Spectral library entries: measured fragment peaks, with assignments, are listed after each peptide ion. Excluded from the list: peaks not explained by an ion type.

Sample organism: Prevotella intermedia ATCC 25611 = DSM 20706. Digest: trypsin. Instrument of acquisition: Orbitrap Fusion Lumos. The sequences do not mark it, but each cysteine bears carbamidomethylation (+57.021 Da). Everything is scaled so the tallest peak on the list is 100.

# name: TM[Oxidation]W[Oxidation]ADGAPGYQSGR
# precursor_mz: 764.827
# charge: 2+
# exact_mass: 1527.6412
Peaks
136.075=5 "imm. Y"
175.119=14 "y1"
185.092=10 "b2-CH4SO"
231.079=4 "b2-H2O"
232.140=6 "y2"
246.124=7 "internal W[Oxidation]A-CO"
249.090=49 "b2"
274.118=9 "internal W[Oxidation]A"
319.172=14 "y3"
350.117=10 "internal M[Oxidation]W[Oxidation]"
387.166=8 "b3-CH4SO"
389.146=7 "internal W[Oxidation]AD"
433.154=6 "b3-H2O"
446.204=8 "internal PGYQ"
447.231=11 "y4"
451.164=19 "b3"
522.199=5 "b4"
610.296=5 "y5"
631.781=25 "y12-H2O++"
667.316=13 "y6"
676.239=5 "b6-H2O"
747.344=17 "y7-NH3"
835.405=18 "y8"
892.427=100 "y9"
1007.453=71 "y10"
1078.489=48 "y11"
1262.552=21 "y12-H2O"
1280.564=46 "y12"
Match confidence: 90%